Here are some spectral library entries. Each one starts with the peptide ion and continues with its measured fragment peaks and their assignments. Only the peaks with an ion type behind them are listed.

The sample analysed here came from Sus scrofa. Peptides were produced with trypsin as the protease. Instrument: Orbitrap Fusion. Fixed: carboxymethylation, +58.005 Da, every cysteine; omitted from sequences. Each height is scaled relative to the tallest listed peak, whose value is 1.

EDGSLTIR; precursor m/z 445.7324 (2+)
```
102.055|0.15 a1
158.092|0.11 y1-17
175.119|0.39 y1
217.081|0.08 a2
227.066|0.28 b2-18
288.203|0.30 y2
314.694|0.09 y6-18^2
371.120|0.16 b4-18
389.251|1.00 y3
502.335|0.55 y4
589.368|0.11 y5
646.389|0.36 y6
761.417|0.08 y7
```
Match probability: 0.99

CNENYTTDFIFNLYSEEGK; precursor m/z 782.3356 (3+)
```
333.177|0.25 y3
549.254|0.45 y5
682.209|0.37 b5
712.316|1.00 y6
825.392|0.54 y7
939.437|0.58 y8
999.336|0.30 b8
1069.486|0.39 y9-17
1086.514|0.89 y9
1146.400|0.38 b9
```
Match probability: 0.99

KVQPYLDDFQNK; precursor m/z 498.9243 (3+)
```
129.102|0.16 y1-18
136.075|0.54 Imm-Y
147.113|0.04 y1
195.113|0.15 y3^2
226.119|0.06 internal-QP
229.118|0.05 internal-LD
233.128|0.24 internal-PY-28
244.130|0.08 y2-17
261.123|0.15 internal-PY
261.156|0.23 y2
276.135|0.05 internal-FQ
338.220|0.15 b3-18
339.205|0.08 b3-17
356.230|0.42 b3
371.204|0.10 y3-18
372.190|0.13 y3-17
374.208|0.06 internal-PYL
378.130|0.06 internal-DDF
389.214|0.12 y3
435.274|0.05 b4-18
453.283|0.40 b4
489.236|0.17 internal-PYLD
536.284|0.35 y4
570.273|0.06 y9^2
598.333|0.09 b5-18
599.321|0.08 b5-17
604.265|0.06 internal-PYLDD
616.346|1.00 b5
651.311|0.37 y5
729.432|0.10 b6
748.329|0.08 y6-18
766.338|0.86 y6
861.414|0.07 y7-18
862.402|0.06 y7-17
879.422|0.39 y7
959.484|0.06 b8
```
Match probability: 0.99

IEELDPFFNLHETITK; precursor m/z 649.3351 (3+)
```
215.139|0.57 a2
243.134|0.41 b2
248.161|0.11 y2
259.093|0.11 internal-EE
354.167|0.07 b3-18
372.177|0.16 b3
462.296|0.08 y4
625.337|0.10 y10^2
673.860|1.00 y11^2
728.391|0.14 y6
731.375|0.29 y12^2
843.429|0.10 y14-18^2
843.933|0.16 y14-17^2
852.438|0.21 y14^2
900.453|0.11 b15^2
955.523|0.19 y8
1102.590|0.27 y9
1346.713|0.27 y11
1461.751|0.07 y12
```
Match probability: 0.99